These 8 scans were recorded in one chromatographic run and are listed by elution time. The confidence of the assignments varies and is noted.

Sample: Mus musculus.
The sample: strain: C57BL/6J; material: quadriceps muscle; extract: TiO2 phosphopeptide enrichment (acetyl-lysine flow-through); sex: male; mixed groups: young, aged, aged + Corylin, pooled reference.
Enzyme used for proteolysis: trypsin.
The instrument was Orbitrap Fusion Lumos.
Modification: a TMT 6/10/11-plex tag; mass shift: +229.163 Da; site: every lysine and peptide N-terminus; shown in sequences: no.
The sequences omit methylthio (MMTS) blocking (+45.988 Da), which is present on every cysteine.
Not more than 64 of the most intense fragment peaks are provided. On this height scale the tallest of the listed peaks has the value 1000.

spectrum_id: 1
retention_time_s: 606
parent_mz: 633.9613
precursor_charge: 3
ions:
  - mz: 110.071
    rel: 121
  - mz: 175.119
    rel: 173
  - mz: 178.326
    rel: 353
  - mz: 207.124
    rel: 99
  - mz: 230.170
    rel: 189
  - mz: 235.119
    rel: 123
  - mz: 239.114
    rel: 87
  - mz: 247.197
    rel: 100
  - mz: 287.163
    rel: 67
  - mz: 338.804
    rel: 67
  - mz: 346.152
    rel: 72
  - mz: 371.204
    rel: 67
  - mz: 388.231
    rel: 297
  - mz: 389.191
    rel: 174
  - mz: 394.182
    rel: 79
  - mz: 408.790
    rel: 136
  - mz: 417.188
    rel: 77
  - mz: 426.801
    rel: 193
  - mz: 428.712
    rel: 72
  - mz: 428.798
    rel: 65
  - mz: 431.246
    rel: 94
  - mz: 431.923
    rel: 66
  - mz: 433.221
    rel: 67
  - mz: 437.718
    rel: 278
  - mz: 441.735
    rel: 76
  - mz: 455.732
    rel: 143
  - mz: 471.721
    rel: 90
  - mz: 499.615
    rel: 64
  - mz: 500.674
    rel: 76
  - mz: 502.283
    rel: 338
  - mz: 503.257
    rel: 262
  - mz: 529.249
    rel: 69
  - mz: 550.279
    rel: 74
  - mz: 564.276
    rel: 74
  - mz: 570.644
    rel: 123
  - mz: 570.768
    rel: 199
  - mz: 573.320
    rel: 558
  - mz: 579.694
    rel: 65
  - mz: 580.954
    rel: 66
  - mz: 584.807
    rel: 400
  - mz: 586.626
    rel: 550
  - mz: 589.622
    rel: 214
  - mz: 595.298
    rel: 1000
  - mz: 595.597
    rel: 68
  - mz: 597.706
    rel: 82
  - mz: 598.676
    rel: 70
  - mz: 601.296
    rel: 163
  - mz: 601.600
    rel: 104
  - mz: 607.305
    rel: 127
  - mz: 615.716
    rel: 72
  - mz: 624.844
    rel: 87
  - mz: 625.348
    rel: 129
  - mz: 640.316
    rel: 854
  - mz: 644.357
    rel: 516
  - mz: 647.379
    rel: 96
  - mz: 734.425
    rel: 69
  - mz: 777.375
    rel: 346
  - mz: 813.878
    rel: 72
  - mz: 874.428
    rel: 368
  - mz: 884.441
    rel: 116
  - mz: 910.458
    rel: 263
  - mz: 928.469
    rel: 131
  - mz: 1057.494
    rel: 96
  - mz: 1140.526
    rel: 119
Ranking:
- GGSAAATS(ph)NPHHDNVR (0.98)
Precursor mass error: +1.8 ppm | Species: Mus musculus | Neutral mass: 1898.862 Da | Order taken from the database: G1-S3, T7-N9, N14-V15
Labelled peaks: y1 175.12 | y3 388.23 | y4 503.26 | y5 640.32 | y6 777.38 | y6²⁺ 389.19 | y7 874.43 | y7²⁺ 437.72 | b3 431.25 | b4 502.28 | b5 573.32 | b6 644.36 | y3-NH3 371.20 | y7-H2O²⁺ 428.71 | y9-H3PO4 1057.49 | y9-H3PO4²⁺ 529.25 | b9-H3PO4 928.47 | precursor-H3PO4³⁺ 601.30 | int. PH-CO 207.12 | int. PH 235.12 | immonium H 110.07 | whole tag 230.17

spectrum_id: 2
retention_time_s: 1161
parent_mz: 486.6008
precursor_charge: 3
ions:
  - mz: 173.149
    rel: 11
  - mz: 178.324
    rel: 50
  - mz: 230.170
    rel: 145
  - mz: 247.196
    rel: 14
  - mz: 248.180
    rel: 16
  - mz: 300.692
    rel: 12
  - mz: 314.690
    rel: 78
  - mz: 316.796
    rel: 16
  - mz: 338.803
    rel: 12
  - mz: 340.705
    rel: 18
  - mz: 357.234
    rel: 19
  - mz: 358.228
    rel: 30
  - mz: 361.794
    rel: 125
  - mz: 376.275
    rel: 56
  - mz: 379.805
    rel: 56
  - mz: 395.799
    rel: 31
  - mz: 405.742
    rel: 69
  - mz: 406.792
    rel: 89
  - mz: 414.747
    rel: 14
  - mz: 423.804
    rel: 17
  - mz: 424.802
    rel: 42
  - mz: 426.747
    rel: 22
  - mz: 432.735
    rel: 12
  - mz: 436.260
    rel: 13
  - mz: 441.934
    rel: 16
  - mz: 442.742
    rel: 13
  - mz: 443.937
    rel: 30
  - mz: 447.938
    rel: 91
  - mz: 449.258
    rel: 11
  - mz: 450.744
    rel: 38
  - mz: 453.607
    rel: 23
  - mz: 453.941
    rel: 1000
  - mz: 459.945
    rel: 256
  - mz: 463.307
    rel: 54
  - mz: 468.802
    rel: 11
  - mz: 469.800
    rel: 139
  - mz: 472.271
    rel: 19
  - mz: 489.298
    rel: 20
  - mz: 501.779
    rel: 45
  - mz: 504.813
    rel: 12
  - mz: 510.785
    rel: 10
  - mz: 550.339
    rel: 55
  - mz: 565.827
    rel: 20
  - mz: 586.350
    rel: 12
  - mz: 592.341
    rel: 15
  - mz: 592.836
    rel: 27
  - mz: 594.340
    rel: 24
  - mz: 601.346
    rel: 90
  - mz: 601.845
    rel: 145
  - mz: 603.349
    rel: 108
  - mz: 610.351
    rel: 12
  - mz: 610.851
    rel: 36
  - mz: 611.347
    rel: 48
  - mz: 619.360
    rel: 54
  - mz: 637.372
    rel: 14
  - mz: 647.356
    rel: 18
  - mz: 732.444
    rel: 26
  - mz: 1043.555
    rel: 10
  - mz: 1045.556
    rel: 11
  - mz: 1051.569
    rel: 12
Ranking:
- QNRLS(ph)SSK (0.95)
Precursor mass error: +0.1 ppm | Species: Mus musculus | Neutral mass: 1456.781 Da | Order taken from the database: L4-S5
Labelled peaks: y1 376.28 | y2 463.31 | y3 550.34 | b1 358.23 | b2 472.27 | b3²⁺ 314.69 | y4-H3PO4 619.36 | y5-H3PO4 732.44 | b3-NH3 611.35 | b5-H3PO4²⁺ 405.74 | b6-H3PO4²⁺ 449.26 | precursor-H3PO4³⁺ 453.94 | whole tag 230.17

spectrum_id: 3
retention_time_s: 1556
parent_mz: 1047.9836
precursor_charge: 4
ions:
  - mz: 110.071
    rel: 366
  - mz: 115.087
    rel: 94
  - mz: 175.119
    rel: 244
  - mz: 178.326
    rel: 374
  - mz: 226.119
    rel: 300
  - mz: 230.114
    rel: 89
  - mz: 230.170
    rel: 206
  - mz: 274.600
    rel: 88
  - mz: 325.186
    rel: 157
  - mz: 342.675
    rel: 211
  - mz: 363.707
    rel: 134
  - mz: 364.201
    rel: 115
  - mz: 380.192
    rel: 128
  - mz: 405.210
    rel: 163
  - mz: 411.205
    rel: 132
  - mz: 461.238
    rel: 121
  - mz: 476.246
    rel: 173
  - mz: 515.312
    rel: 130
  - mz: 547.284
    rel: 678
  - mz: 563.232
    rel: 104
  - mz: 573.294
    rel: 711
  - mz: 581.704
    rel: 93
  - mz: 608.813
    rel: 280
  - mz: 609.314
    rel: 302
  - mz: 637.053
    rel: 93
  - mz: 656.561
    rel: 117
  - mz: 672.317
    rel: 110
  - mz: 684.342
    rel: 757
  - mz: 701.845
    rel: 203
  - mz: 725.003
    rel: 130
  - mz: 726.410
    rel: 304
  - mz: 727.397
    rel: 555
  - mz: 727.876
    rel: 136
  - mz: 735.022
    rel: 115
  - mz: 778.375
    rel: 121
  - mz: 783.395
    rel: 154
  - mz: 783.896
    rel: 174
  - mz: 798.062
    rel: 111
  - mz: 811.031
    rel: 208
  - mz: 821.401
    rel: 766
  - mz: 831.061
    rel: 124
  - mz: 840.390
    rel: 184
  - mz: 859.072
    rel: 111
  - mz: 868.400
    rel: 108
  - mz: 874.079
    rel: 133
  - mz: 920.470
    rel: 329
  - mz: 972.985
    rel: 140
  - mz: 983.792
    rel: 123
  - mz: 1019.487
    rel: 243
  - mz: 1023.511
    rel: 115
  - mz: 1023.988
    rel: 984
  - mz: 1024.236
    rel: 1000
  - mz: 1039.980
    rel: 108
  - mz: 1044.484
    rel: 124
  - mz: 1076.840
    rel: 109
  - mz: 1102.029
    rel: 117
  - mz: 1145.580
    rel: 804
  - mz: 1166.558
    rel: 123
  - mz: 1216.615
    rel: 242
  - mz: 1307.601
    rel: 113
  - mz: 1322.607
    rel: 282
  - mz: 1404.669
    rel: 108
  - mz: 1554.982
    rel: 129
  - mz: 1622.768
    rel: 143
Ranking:
- ERQT(ph)PERPTEEPGPQEEEGETAGEAPQVHHAATER (0.85)
- ERQTPERPT(ph)EEPGPQEEEGETAGEAPQVHHAATER (0.05)
Localization is not certain.
Precursor mass error: +1.6 ppm | Species: Mus musculus | Neutral mass: 4187.905 Da | Order taken from the database: E1-R2, Q3-A22, G23-E24, P26-Q27, T33-E34
Labelled peaks (top candidate): y1 175.12 | y3 405.21 | y4 476.25 | y5 547.28 | y6 684.34 | y6²⁺ 342.68 | y7 821.40 | y7²⁺ 411.21 | y8 920.47 | y10 1145.58 | y10²⁺ 573.29 | y11 1216.62 | y11²⁺ 608.81 | y13²⁺ 701.85 | b2 515.31 | y4-NH3²⁺ 230.11 | b4-H3PO4 726.41 | b4-H3PO4²⁺ 363.71 | int. PQ 226.12 | int. PQV 325.19 | int. PGPQ 380.19 | int. RQT(ph)P 563.23 | immonium H 110.07 | whole tag 230.17 | y11²⁺ M+1 609.31

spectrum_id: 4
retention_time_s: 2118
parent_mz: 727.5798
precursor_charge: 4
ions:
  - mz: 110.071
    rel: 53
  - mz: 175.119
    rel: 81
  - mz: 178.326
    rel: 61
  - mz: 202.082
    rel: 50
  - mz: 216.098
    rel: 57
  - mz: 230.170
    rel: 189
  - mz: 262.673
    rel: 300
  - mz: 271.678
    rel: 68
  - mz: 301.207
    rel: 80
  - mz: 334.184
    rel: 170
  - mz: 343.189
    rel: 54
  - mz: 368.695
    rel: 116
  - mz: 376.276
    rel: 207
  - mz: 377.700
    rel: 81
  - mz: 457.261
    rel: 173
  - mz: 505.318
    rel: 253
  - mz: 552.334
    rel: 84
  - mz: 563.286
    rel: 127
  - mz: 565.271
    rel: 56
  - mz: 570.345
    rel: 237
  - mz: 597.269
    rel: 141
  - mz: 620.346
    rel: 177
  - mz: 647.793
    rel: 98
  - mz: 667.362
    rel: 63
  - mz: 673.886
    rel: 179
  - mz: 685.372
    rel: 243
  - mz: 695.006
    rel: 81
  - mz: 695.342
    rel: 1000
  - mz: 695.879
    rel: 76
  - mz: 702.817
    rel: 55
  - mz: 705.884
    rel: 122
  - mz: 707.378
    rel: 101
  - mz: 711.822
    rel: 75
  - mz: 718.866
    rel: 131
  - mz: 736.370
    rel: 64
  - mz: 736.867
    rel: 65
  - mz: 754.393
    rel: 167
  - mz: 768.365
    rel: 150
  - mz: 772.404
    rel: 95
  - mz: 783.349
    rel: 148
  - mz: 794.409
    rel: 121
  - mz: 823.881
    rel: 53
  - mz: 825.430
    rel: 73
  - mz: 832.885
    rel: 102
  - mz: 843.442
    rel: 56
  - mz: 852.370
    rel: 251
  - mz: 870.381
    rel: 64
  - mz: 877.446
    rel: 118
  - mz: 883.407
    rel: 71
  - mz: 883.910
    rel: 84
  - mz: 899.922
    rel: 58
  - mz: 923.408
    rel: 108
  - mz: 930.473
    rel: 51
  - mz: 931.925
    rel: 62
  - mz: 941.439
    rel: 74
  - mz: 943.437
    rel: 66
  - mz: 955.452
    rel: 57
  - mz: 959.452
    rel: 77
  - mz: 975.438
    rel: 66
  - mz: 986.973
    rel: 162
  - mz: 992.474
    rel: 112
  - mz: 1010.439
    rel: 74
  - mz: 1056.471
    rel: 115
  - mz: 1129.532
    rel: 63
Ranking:
- ASS(ph)IDSASNTELQTHDM(ox)SSDEK (0.60)
- AS(ph)SIDSASNTELQTHDM(ox)SSDEK (0.40)
Localization is not certain.
Species: Mus musculus | Neutral mass: 2906.290 Da
Labelled peaks (top candidate): y1 376.28 | y2 505.32 | y3 620.35 | y4 707.38 | y5 794.41 | y6 941.44 | y7 1056.47 | y8²⁺ 597.27 | y9²⁺ 647.79 | y10²⁺ 711.82 | y11²⁺ 768.37 | y12²⁺ 832.89 | y13²⁺ 883.41 | b1 301.21 | b5 783.35 | b6 870.38 | y6-CH4SO 877.45 | y7-CH4SO 992.47 | y8-CH4SO 1129.53 | y8-CH4SO²⁺ 565.27 | y10-H2O²⁺ 702.82 | y11-CH4SO²⁺ 736.37 | y12-H2O²⁺ 823.88 | y14-NH3²⁺ 931.93 | b3-H3PO4 457.26 | b4-H3PO4 570.35 | b5-H3PO4 685.37 | b6-H3PO4 772.40 | b6-H2O 852.37 | b7-H3PO4 843.44 | b7-H2O 923.41 | b8-H3PO4 930.47 | b8-H2O 1010.44 | int. SN 202.08 | int. NT 216.10 | immonium H 110.07 | whole tag 230.17 | y11-CH4SO²⁺ M+1 736.87 | y13²⁺ M+1 883.91

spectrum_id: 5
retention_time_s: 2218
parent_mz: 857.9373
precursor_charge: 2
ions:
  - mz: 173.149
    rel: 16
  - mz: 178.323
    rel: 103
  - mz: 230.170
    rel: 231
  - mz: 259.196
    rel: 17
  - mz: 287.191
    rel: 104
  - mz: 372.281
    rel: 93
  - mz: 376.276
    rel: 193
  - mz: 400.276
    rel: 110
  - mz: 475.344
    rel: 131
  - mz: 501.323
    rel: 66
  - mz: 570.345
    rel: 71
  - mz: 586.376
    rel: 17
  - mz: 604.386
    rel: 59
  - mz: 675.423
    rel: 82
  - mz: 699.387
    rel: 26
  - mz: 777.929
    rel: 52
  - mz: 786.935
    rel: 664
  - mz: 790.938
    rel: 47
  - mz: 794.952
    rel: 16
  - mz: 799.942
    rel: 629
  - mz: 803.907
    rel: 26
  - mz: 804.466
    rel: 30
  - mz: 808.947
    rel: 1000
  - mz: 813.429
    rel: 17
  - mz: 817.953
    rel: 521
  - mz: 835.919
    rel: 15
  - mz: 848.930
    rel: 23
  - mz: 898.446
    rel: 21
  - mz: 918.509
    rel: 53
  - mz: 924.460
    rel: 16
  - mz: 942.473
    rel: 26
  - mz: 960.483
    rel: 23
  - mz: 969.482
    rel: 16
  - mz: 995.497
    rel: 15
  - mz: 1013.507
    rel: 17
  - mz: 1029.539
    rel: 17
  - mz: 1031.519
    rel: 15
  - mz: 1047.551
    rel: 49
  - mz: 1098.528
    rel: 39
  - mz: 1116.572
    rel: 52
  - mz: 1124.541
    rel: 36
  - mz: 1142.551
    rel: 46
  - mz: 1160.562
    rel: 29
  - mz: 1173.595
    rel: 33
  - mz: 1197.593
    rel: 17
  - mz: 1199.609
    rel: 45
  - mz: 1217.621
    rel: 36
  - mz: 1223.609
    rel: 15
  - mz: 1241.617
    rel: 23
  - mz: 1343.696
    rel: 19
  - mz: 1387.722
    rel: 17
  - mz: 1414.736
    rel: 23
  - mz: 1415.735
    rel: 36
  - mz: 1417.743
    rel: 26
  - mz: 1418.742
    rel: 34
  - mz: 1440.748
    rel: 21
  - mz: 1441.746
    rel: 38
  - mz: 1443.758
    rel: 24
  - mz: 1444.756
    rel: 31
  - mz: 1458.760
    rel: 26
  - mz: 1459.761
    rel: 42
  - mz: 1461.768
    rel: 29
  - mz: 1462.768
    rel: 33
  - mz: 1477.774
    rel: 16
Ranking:
- GITS(ph)ENEAEVK (0.99)
Precursor mass error: +0.5 ppm | Species: Mus musculus | Neutral mass: 1713.860 Da | Order taken from the database: none
Labelled peaks: y1 376.28 | y2 475.34 | y3 604.39 | y4 675.42 | y5 804.47 | y6 918.51 | y7 1047.55 | b1 287.19 | b2 400.28 | b3 501.32 | y3-H2O 586.38 | y7-H2O 1029.54 | y8-H3PO4 1116.57 | y9-H3PO4 1217.62 | b4-H3PO4 570.35 | b5-H3PO4 699.39 | b6-H3PO4 813.43 | b7-H3PO4 942.47 | b8-H3PO4 1013.51 | b9-H3PO4 1142.55 | b10-H3PO4 1241.62 | a1 259.20 | a2 372.28 | precursor-H3PO4²⁺ 808.95 | precursor-H2O²⁺ 848.93 | whole tag 230.17

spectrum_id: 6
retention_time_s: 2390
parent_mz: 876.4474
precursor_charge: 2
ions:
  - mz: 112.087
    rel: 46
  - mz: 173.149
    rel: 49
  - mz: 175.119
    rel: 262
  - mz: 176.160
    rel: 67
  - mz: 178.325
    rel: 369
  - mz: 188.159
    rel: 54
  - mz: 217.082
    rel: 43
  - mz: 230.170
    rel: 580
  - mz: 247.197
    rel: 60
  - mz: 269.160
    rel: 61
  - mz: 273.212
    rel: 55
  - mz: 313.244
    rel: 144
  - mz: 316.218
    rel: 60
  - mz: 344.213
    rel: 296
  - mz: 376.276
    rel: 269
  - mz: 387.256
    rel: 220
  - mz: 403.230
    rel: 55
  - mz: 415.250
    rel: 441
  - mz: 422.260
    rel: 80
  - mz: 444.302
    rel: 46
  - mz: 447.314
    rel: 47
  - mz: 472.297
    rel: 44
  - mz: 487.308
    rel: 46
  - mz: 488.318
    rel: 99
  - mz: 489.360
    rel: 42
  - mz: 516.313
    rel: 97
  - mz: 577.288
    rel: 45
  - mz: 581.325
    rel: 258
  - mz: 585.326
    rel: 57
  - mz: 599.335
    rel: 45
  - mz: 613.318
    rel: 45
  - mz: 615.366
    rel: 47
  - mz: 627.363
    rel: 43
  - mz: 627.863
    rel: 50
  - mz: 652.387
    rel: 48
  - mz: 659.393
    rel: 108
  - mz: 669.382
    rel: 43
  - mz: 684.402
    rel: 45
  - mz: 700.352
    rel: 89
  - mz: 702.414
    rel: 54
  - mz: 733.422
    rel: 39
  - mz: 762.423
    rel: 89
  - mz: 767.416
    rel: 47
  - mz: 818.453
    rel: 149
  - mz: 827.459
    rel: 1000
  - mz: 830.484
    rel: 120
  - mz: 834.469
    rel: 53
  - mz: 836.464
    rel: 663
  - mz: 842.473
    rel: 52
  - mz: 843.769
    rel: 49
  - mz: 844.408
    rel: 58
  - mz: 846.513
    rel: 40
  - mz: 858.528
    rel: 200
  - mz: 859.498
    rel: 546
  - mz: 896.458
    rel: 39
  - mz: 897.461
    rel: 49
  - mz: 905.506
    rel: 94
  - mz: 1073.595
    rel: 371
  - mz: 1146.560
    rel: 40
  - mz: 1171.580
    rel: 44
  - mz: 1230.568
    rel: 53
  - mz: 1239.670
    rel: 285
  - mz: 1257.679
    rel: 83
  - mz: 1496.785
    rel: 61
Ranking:
- NAPS(ph)PAATSSLAISR (0.99)
Precursor mass error: -0.9 ppm | Species: Mus musculus | Neutral mass: 1750.880 Da | Order taken from the database: P3-S4, P5-A6, S9-S14
Labelled peaks: y1 175.12 | y7 733.42 | y8 834.47 | y9 905.51 | y11 1073.60 | b1 344.21 | b2 415.25 | y13-H3PO4 1239.67 | b4-H3PO4 581.33 | a1 316.22 | a2 387.26 | precursor-H3PO4²⁺ 827.46 | immonium R-NH3 112.09 | whole tag 230.17

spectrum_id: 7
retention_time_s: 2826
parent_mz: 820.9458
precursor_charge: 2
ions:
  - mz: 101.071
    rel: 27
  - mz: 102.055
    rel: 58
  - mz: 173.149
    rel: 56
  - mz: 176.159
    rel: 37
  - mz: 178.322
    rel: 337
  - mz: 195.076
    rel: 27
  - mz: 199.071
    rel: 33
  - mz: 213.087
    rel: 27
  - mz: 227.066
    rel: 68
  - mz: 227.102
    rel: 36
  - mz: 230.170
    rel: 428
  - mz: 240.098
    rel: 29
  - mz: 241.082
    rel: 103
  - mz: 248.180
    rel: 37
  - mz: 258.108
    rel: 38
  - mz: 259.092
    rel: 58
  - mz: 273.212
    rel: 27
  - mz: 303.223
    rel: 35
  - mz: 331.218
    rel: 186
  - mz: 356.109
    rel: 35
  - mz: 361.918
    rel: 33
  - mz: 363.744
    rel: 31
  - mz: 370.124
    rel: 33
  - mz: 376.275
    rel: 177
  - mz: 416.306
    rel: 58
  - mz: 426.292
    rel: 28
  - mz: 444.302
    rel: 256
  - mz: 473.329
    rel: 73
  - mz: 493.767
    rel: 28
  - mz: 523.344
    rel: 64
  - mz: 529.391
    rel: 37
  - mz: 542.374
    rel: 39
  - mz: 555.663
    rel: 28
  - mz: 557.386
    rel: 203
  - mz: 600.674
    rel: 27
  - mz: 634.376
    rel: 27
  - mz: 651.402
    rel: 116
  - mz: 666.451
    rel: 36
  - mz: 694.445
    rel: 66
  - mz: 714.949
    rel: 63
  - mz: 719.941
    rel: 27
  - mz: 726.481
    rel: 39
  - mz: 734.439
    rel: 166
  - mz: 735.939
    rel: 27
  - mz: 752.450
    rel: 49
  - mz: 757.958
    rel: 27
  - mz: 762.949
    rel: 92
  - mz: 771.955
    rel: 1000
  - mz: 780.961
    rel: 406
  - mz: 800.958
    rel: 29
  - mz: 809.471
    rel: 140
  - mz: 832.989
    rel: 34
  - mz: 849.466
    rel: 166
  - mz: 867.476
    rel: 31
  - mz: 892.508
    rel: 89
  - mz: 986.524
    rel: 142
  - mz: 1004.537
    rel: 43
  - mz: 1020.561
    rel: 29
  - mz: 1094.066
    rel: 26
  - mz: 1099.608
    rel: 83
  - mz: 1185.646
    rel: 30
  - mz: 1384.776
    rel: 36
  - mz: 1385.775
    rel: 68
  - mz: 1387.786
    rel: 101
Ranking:
- TIIHDT(ph)QFK (0.99)
Precursor mass error: +1.8 ppm | Species: Mus musculus | Neutral mass: 1639.877 Da | Order taken from the database: none
Labelled peaks: y1 376.28 | y2 523.34 | y3 651.40 | b1 331.22 | b2 444.30 | b3 557.39 | b4 694.45 | b5 809.47 | y3-NH3 634.38 | y4-H3PO4 734.44 | y5-H3PO4 849.47 | y6-H3PO4 986.52 | y6-H3PO4²⁺ 493.77 | y7-H3PO4 1099.61 | b2-H2O 426.29 | b6-H3PO4 892.51 | b7-H3PO4 1020.56 | a1 303.22 | a2 416.31 | a3 529.39 | a4 666.45 | precursor-H3PO4²⁺ 771.96 | immonium Q 101.07 | whole tag 230.17

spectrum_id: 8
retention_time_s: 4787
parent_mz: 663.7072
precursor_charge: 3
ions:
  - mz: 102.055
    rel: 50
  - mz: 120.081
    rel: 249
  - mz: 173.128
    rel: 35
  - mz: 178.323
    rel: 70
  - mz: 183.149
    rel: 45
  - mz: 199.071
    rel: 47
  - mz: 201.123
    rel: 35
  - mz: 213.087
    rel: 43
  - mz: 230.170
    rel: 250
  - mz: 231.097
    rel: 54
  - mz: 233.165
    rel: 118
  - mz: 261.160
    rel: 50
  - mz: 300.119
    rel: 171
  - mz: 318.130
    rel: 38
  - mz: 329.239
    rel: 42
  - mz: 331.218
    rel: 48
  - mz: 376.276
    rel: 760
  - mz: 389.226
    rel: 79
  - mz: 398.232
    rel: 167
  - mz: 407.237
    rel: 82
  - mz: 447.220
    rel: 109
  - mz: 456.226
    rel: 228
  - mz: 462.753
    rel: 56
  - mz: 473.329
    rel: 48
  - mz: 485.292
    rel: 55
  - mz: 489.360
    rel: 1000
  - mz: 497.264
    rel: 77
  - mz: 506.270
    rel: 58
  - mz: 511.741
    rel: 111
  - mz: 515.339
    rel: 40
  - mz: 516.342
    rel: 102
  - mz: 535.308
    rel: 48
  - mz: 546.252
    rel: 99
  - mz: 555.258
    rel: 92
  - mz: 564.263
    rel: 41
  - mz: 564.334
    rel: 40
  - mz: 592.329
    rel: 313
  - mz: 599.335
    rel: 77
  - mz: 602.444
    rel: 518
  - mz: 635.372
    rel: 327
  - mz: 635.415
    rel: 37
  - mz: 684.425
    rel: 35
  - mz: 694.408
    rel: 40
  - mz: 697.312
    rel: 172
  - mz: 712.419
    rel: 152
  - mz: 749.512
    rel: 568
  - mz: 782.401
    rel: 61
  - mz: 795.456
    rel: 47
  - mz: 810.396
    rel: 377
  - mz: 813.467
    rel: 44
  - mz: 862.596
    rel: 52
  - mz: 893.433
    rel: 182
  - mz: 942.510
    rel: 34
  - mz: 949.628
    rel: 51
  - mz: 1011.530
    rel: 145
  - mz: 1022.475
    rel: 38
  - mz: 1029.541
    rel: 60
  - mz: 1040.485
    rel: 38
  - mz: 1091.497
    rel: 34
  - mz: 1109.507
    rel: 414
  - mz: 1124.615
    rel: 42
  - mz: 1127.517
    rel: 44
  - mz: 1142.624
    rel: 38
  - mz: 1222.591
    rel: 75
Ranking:
- VSS(ph)GGLTESLFILK (0.60)
- VS(ph)SGGLTESLFILK (0.40)
Localization is not certain.
Neutral mass: 1988.100 Da
Labelled peaks (top candidate): y1 376.28 | y2 489.36 | y3 602.44 | y4 749.51 | y5 862.60 | y6 949.63 | b1 329.24 | b5 697.31 | b6 810.40 | b8 1040.49 | b9 1127.52 | b3-H3PO4 485.29 | b5-H3PO4 599.34 | b6-H3PO4 712.42 | b7-H3PO4 813.47 | b7-H2O 893.43 | b8-H3PO4 942.51 | b8-H2O 1022.48 | b9-H3PO4 1029.54 | b9-H2O 1109.51 | b10-H3PO4 1142.62 | b10-H2O 1222.59 | a6 782.40 | int. SL-CO 173.13 | int. SL 201.12 | int. TE-H2O 213.09 | int. TE 231.10 | int. LF-CO 233.17 | int. LF 261.16 | int. TES-H2O 300.12 | int. TES 318.13 | immonium E 102.06 | immonium F 120.08 | whole tag 230.17